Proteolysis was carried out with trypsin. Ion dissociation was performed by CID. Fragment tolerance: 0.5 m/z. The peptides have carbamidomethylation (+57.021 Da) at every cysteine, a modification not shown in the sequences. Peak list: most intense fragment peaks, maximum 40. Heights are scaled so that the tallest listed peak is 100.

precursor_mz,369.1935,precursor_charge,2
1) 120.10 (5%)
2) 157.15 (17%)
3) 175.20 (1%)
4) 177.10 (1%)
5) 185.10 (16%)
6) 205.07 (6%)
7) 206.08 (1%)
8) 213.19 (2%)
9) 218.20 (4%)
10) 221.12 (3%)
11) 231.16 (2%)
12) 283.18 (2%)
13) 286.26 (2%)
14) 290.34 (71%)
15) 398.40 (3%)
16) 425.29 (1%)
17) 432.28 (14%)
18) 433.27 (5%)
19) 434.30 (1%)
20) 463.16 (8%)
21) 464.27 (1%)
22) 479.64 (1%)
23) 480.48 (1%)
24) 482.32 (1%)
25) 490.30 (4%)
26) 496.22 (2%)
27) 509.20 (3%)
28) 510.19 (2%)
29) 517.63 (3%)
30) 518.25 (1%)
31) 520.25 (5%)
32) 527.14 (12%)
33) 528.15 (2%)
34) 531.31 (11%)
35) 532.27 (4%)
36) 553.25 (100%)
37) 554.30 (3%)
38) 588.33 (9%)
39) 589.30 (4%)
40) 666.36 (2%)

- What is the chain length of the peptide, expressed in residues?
  Residues: 7.

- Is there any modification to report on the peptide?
  No, there is none to report.

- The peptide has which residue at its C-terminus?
  Lysine, written K.

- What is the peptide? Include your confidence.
  ALGYDAK (0.90)

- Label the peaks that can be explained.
  m/z 157.15: a2
m/z 185.10: b2
m/z 218.20: y2
m/z 496.22: y4
m/z 520.25: b5
m/z 553.25: y5
m/z 554.30: y5 iso1
m/z 666.36: y6

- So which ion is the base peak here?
  At m/z 553.25: y5, corresponding to the last 5 residues (GYDAK), charge 1+.

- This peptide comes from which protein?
  HD family phosphohydrolase (AZI87_14175, A0A161PAW6, Bdellovibrio bacteriovorus), residues 163 to 169; number of other genes with the same peptide: 2.

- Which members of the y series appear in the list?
  y2, y4, y5 and y6.

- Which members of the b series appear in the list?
  b2 and b5.